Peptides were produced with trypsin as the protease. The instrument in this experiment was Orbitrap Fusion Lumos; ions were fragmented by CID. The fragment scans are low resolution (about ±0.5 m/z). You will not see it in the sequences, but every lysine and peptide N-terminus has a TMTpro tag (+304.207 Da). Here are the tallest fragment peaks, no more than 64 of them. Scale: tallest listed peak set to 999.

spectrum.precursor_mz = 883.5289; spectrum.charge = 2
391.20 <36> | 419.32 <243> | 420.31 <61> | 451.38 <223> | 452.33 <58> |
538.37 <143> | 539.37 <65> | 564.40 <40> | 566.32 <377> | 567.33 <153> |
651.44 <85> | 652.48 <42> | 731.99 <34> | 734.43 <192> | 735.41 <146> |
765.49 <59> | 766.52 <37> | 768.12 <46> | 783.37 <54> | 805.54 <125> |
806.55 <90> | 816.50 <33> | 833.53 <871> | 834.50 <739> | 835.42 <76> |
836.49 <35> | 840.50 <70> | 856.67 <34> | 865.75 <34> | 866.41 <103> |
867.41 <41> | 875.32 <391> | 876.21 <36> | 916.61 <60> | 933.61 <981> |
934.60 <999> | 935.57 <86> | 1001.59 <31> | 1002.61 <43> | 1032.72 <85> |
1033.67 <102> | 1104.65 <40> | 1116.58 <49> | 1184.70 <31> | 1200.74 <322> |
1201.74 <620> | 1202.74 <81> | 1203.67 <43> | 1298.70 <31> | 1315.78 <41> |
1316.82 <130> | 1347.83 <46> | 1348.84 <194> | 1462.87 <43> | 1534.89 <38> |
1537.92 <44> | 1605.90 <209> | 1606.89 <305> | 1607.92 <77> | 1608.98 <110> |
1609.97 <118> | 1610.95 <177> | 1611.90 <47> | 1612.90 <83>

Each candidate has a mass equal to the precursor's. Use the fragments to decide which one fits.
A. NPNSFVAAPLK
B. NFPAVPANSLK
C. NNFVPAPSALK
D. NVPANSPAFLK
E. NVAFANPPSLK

B

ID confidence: high, 99%
Marked peaks: 391.20 -> a1; 419.32 -> b1; 420.31 -> b1 13C; 451.38 -> y1; 452.33 -> y1 13C; 538.37 -> a2; 564.40 -> y2; 566.32 -> b2; 567.33 -> b2 13C; 651.44 -> y3; 652.48 -> y3 13C; 734.43 -> b4; 765.49 -> y4; 766.52 -> y4 13C; 805.54 -> a5; 816.50 -> b5-17; 833.53 -> b5; 916.61 -> y6-17; 933.61 -> y6; 1001.59 -> b7; 1032.72 -> y7; 1184.70 -> b9-18; 1200.74 -> y9; 1298.70 -> b10-17; 1315.78 -> b10; 1347.83 -> y10